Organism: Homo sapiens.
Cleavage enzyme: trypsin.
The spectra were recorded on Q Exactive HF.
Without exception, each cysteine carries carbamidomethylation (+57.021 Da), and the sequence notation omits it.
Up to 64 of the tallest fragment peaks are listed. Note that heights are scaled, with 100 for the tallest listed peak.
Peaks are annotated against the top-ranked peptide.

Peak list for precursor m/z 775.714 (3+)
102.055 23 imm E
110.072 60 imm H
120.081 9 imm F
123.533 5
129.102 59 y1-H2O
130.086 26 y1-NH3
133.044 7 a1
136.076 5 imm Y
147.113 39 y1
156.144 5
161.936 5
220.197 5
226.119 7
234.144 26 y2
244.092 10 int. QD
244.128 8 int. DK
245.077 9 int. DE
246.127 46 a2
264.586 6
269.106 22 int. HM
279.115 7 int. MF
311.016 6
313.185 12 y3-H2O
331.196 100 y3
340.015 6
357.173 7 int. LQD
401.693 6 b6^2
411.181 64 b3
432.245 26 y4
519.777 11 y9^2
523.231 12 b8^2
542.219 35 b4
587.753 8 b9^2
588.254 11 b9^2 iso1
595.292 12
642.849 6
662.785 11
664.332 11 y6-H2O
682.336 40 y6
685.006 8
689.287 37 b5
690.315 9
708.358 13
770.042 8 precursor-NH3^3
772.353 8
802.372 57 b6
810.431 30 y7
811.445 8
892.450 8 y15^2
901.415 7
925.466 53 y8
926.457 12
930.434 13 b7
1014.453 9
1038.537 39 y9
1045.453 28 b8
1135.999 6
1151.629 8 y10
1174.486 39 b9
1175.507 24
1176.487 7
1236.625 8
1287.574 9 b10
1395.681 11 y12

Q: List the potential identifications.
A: CLHMFLQDEIIDKSYTPSK
Estimated probability: 0.99
Alternatives: none in contention

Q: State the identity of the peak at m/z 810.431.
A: The peak at m/z 810.431 is y7: the last 7 residues (KSYTPSK), charge 1+.

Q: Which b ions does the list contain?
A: b3, b4, b5, b6, b7, b8, b9 and b10.

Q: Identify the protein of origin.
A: Sorting nexin-3 (SNX3, O60493), residues 140 to 158.